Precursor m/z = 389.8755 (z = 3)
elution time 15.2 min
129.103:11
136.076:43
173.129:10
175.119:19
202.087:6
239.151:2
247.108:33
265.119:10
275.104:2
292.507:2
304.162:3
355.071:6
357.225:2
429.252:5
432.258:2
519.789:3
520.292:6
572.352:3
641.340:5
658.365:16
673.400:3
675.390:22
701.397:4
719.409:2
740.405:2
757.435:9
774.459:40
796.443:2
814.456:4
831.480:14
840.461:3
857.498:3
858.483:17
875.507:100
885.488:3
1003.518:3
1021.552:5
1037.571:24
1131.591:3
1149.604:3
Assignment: EYTVRSKER
Certainty: high, 99%
Modified residues: none | Elemental formula: C49H82N16O17 | Monoisotopic mass: 1166.6044 Da | Error: +0.2 ppm | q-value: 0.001 | Source protein: DnaJ homolog subfamily C member 3 (DNAJC3, Q13217) | Residues: 303-311 | Species: Homo sapiens | Neutral mass: 1166.605 Da | Stretches of unproven order: R5-S6
What each peak is: 175.119: y1 | 304.162: y2 | 432.258: y3 | 675.390: y5 | 774.459: y6 | 875.507: y7 | 292.507: y7^3 | 519.789: y8^2 | 658.365: y5-NH3 | 757.435: y6-NH3 | 857.498: y7-H2O | 858.483: y7-NH3 | 429.252: y7-H2O^2 | 1021.552: y8-NH3 | 275.104: b2-H2O | 265.119: a2 | 357.225: internal TVR | 520.292: internal YTVR | 136.076: Imm-Y

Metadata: Source organism: Homo sapiens. Sample details: material: lung tumor tissue; clinical group: non-small cell lung carcinoma; extract: MHC class I immunoprecipitation (W6/32), eluted peptides. Proteolytic digestion was not part of the sample preparation. Tandem mass spectra were obtained on orbitrap.